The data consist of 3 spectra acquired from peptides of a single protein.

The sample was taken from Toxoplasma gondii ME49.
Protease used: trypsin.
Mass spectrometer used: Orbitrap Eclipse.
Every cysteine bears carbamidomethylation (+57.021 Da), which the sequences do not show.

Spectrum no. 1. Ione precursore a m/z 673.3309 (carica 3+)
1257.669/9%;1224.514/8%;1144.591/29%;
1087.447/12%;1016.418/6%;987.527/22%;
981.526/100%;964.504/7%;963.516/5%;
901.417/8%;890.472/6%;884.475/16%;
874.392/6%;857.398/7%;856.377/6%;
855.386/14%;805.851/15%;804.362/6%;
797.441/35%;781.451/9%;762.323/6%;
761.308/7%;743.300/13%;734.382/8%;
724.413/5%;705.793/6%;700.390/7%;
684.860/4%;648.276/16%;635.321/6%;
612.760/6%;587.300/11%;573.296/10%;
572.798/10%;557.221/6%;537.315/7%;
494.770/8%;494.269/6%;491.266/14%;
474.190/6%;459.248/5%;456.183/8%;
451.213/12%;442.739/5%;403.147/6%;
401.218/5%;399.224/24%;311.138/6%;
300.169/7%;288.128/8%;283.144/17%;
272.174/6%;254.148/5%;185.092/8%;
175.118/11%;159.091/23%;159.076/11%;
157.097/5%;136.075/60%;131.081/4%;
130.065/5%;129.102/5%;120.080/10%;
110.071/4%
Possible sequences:
1) TGEDATWIYPSPLQFHR - confident
Fragment ions:
| m/z | ion |
|---|---|
| 110.071 | Imm-H |
| 120.080 | Imm-F |
| 131.081 | a2 |
| 136.075 | Imm-Y |
| 157.097 | int PS-CO |
| 159.076 | b2 |
| 159.091 | Imm-W |
| 175.118 | y1 |
| 185.092 | int PS |
| 272.174 | int WI-CO |
| 300.169 | int WI |
| 399.224 | y6++ |
| 401.218 | int TWI |
| 403.147 | b4 |
| 442.739 | y7++ |
| 459.248 | y3 |
| 474.190 | b5 |
| 491.266 | y8++ |
| 557.221 | b6-H2O |
| 572.798 | y9++ |
| 573.296 | y9++ isotope |
| 587.300 | y4 |
| 700.390 | y5 |
| 743.300 | b7-H2O |
| 761.308 | b7 |
| 797.441 | y6 |
| 856.377 | b8-H2O |
| 874.392 | b8 |
| 884.475 | y7 |
| 963.516 | y8-H2O |
| 964.504 | y8-NH3 |
| 981.526 | y8 |
| 1144.591 | y9 |
| 1257.669 | y10 |

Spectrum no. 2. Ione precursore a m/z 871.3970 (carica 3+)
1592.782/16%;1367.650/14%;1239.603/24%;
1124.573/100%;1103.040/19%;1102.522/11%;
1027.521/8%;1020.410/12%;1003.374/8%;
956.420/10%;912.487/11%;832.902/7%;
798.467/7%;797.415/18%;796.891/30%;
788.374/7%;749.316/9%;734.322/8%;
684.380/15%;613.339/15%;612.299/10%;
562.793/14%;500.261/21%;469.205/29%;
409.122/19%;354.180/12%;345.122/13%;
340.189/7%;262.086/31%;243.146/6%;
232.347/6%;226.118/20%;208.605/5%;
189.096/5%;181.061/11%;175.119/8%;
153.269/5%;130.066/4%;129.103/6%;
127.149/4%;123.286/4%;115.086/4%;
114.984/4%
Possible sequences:
1) NM[Oxidation]M[Oxidation]PEISNAPQQDPDDLALSTHR - confident
Fragment ions:
| m/z | ion |
|---|---|
| 175.119 | y1 |
| 226.118 | int PQ |
| 262.086 | b2 |
| 340.189 | int PEI |
| 345.122 | b3-CH4SO |
| 354.180 | int PQQ |
| 409.122 | b3 |
| 469.205 | int PQQD |
| 500.261 | y4 |
| 562.793 | y10++ |
| 612.299 | int PEISNA |
| 613.339 | y5 |
| 684.380 | y6 |
| 788.374 | y14-NH3++ |
| 796.891 | y14++ |
| 912.487 | y8 |
| 956.420 | b9-CH4SO |
| 1003.374 | b9-NH3 |
| 1020.410 | b9 |
| 1027.521 | y9 |
| 1102.522 | y20++ |
| 1124.573 | y10 |
| 1239.603 | y11 |
| 1367.650 | y12 |
| 1592.782 | y14 |

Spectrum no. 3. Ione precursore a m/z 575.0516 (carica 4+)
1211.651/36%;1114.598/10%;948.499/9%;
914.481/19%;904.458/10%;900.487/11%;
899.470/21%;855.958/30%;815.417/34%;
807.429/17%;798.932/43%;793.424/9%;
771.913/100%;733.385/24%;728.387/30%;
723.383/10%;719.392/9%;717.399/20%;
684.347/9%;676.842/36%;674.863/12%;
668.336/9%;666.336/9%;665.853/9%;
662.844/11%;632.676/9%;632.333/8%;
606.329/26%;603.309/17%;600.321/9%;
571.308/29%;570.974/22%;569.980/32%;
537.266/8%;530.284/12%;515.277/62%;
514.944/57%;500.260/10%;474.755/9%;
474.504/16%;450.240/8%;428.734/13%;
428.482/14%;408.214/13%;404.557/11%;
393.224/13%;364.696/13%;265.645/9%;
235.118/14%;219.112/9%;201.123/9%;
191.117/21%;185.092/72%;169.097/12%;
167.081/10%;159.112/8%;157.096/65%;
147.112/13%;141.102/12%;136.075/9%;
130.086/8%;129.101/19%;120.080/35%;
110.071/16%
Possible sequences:
1) FAPSPSPAPPHPSLVSPTHAFR - confident
Fragment ions:
| m/z | ion |
|---|---|
| 110.071 | Imm-H |
| 120.080 | Imm-F |
| 141.102 | int AP-CO |
| 157.096 | int PS-CO |
| 167.081 | int PS-H2O |
| 169.097 | int AP |
| 185.092 | int PS |
| 191.117 | a2 |
| 201.123 | int SL |
| 219.112 | b2 |
| 235.118 | int PH |
| 265.645 | y4++ |
| 364.696 | y6++ |
| 393.224 | y3 |
| 404.557 | y11+++ |
| 408.214 | y7++ |
| 450.240 | y12+++ |
| 500.260 | int PAPPH |
| 514.944 | y14+++ |
| 515.277 | y14+++ isotope |
| 530.284 | y4 |
| 537.266 | int PSPSPA |
| 570.974 | y16+++ |
| 571.308 | y16+++ isotope |
| 606.329 | y11++ |
| 632.333 | y18+++ |
| 665.853 | y12-H2O++ |
| 674.863 | y12++ |
| 723.383 | y13++ |
| 728.387 | y6 |
| 771.913 | y14++ |
| 807.429 | y15++ |
| 815.417 | y7 |
| 855.958 | y16++ |
| 899.470 | y17++ |
| 914.481 | y8 |
| 1114.598 | y10 |
| 1211.651 | y11 |

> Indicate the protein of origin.
Holocytochrome c-type synthase (TGME49_293390, A0A125YRJ4).

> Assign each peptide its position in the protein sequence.
FAPSPSPAPPHPSLVSPTHAFR (116-137), NMMPEISNAPQQDPDDLALSTHR (217-239), TGEDATWIYPSPLQFHR (247-263).

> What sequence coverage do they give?
Of 399 residues, they cover 62 (16%).